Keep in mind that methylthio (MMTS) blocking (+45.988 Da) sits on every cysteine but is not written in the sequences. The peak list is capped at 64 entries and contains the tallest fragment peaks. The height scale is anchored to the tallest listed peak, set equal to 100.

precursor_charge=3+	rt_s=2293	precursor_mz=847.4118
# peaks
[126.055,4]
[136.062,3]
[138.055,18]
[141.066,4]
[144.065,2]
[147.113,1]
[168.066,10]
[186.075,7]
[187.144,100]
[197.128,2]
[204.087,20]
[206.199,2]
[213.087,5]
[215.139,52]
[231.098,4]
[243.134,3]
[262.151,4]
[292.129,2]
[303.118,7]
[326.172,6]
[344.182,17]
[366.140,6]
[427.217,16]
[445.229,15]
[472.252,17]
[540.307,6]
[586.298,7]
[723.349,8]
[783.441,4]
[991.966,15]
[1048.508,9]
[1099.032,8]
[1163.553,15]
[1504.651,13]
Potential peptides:
1. TLETISTNVQNHNDLHHNPNNK, good, 90%
PTMs: none | Monoisotopic mass: 2539.2164 Da | Mass error: -1.1 ppm | Matched intensity: 74% | From protein: RAP domain-containing protein (POCTA_138.1.T0120374, A0A8S1SNH2) | Precursor neutral mass: 2539.214 Da | Order taken from the database: T1-L2, S6-H16, P19-N21
Peak annotations: a2 187.144, b2 215.139, y4 472.252, b3 344.182, b4-H2O 427.217, y17++ 991.966, b4 445.229, y20++ 1163.553, y18++ 1048.508, y19++ 1099.032, y6 723.349, y5 586.298, b3-H2O 326.172, b5-H2O 540.307, internal ET-H2O 213.087, internal ET 231.098, internal LE 243.134, b2-H2O 197.128, y1 147.113

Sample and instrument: This one is from Paramecium triaurelia. Experimental condition: strain: 51; material: whole cells; time: about 1.5 h before onset of autogamy; extract: anti-FLAG immunoprecipitation. Proteins were proteolysed with trypsin. Spectrometer: LTQ Orbitrap Elite.